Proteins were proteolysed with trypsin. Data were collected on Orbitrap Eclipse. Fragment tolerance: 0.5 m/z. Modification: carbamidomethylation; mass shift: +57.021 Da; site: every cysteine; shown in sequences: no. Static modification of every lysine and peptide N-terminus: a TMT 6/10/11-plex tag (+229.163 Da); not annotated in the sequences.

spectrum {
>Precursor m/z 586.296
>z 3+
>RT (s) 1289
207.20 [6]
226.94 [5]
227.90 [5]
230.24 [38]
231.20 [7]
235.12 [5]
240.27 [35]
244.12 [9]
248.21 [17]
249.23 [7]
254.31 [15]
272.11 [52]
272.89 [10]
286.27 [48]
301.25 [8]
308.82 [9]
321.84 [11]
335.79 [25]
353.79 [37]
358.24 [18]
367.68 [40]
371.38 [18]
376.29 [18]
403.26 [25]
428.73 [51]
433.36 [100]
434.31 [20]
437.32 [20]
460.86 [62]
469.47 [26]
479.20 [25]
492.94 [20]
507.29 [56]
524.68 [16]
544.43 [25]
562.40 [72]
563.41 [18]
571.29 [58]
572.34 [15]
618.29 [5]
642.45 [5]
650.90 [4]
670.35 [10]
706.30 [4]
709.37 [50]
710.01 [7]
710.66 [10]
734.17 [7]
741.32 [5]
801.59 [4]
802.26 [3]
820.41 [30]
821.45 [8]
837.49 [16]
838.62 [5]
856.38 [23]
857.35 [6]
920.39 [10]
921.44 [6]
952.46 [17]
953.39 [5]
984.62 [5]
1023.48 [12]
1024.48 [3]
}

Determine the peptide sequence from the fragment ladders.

The 3+ precursor ion, m/z 586.296, has neutral mass 1755.866 Da.

Reading from the C-terminal end, the y series starts at water plus a proton (19.018):
y1 376.29: +357.27 = K(+229.16)
y2 433.36: +57.07 = G
y3 562.40: +129.04 = E
y4 709.37: +146.97 = F
y5 837.49: +128.12 = Q
y6 952.46: +114.97 = D
y7 1023.48: +71.02 = A
From the last y ion up to MH+: 733.39 = a gap that fits F + K(+229.16), or K(+229.16) + M(+15.99), after taking off the terminal +229.16 (order open)

b series, N-terminal end first, starting from the mass of a proton (1.007):
b? 571.29: +570.28 = an open gap
b? 920.39: +349.10 = a gap that fits W + Y (order open)

b 571.29 plus y 1023.48 differs from the neutral mass plus two protons by 163.11 = Y

So far the sequence reads {570.28}YADQFEGK, with masses in place of the unread parts.

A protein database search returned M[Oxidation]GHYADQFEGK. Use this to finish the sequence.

570.28 Da is [TMT6plex]-M[Oxidation]GH, whose residues add up to 570.279.
Its calculated mass is 1755.866 Da, and the precursor gives 1755.866.

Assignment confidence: 99%
Marked peaks:
376.29	y1
433.36	y2
562.40	y3
709.37	y4
837.49	y5
952.46	y6
1023.48	y7
571.29	b3
286.27	b3++
367.68	b4++
403.26	b5++
920.39	b6
460.86	b6++
524.68	b7++
358.24	y1-H2O
544.43	y3-H2O
563.41	y3 M+1
572.34	b3 M+1
838.62	y5 M+1
921.44	b6 M+1
953.39	y6 M+1
1024.48	y7 M+1